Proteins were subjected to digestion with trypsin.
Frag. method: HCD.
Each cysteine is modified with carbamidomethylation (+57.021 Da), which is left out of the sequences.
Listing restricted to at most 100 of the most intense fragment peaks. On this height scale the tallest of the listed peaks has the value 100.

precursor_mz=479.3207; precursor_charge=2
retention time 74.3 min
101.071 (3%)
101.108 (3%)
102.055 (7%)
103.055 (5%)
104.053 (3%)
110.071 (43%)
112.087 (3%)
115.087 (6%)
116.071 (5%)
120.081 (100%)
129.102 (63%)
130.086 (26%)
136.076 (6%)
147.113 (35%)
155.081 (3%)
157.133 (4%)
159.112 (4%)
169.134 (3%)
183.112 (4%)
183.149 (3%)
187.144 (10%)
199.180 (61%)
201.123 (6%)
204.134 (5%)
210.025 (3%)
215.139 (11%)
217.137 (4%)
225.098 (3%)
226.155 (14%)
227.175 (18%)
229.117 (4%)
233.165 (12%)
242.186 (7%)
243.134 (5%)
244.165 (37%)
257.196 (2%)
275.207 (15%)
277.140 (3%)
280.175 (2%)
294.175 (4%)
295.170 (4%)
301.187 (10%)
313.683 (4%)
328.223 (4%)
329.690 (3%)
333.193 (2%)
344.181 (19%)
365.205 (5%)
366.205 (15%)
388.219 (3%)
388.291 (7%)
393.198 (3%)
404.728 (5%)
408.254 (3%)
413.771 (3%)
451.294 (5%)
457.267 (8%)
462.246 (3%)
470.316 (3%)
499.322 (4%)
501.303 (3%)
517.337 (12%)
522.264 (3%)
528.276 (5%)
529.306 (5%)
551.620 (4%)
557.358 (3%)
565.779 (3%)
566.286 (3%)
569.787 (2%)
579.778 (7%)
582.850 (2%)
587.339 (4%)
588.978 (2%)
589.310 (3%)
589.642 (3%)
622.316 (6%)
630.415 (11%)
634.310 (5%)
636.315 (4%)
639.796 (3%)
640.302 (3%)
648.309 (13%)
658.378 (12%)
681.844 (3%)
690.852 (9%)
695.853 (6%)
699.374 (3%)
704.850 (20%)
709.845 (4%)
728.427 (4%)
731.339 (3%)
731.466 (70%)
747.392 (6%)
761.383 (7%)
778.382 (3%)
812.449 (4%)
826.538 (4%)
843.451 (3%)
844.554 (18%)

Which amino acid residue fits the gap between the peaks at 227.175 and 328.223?
The gap equals 101.048 and corresponds to threonine (T), which has a residue mass of 101.048.

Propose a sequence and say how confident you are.
ILTIEIKK [99%]

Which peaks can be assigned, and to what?
731.466 (y6); 129.102 (y1-H2O); 199.180 (a2); 147.113 (y1); 130.086 (y1-NH3); 344.181 (internal TIE); 844.554 (y7); 227.175 (b2); 275.207 (y2); 517.337 (y4); 630.415 (y5); 457.267 (internal LTIE); 102.055 (E immonium); 388.291 (y3); 499.322 (y4-H2O); 826.538 (y7-H2O); 328.223 (b3); 470.316 (p-H2O++); 413.771 (y7-H2O++); 101.108 (K immonium); 257.196 (y2-H2O)

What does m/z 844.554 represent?
Ion y7 is the peak at m/z 844.554: the last 7 residues (LTIEIKK), charge 1+.

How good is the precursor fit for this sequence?
Since the calculated m/z is 479.3208, the error works out to -0.2 ppm.